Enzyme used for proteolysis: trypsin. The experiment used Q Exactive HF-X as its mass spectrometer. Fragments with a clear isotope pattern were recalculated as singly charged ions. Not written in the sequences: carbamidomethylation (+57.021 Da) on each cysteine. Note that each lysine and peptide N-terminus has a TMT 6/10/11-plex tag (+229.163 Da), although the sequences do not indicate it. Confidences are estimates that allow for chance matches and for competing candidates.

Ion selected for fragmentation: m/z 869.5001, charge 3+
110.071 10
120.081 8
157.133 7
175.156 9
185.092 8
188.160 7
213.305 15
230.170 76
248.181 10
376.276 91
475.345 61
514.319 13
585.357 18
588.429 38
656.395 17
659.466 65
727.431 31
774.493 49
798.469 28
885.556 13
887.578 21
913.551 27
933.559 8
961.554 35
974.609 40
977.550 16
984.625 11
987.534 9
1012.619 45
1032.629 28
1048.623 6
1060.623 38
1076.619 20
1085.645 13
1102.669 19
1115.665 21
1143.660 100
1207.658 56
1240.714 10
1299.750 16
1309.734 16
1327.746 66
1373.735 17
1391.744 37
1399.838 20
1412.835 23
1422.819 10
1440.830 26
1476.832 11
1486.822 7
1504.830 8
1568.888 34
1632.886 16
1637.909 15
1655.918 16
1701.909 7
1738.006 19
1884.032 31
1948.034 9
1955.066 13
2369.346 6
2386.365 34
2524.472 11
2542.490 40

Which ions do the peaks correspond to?
* 1143.660 = b6-CH4SO+
* 376.276 = y1+
* 230.170 = cleaved tag
* 1327.746 = b8-CH4SO+
* 659.466 = y4+
* 475.345 = y2+
* 1207.658 = b6+
* 774.493 = y5+
* 974.609 = y7+
* 1060.623 = b5+
* 588.429 = y3+
* 1391.744 = b8+
* 961.554 = b4+
* 1568.888 = b10-CH4SO+
* 1884.032 = b13-CH4SO+
* 1032.629 = a5+
* 1440.830 = b9-CH4SO+
* 887.578 = y6+
* 1399.838 = y11+
* 1102.669 = y8+
* 1373.735 = b8-H2O+
* 1632.886 = b10+
* 1655.918 = b11-CH4SO+
* 1085.645 = y8-NH3+
* 1955.066 = b14-CH4SO+
* 1476.832 = a9+
* 1240.714 = b7-CH4SO+
* 1948.034 = b13+
* 185.092 = PS internal
* 933.559 = a4+
* 1504.830 = b9+
* 1486.822 = b9-H2O+
* 1701.909 = b11-H2O+

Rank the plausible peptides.
MNKEVM[Oxidation]PSIQSLDALVK
Est. probability: 85%
Other possibilities: M[Oxidation]NKEVMPSIQSLDALVK, 15%
Localization is not certain.

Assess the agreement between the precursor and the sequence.
The theoretical m/z is 869.5003, which gives an error of -0.3 ppm.

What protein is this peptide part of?
Gastrokine-1 (GKN1, Q9NS71), residues 86 to 102.

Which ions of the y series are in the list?
y1, y2, y3, y4, y5, y6, y7, y8 and y11.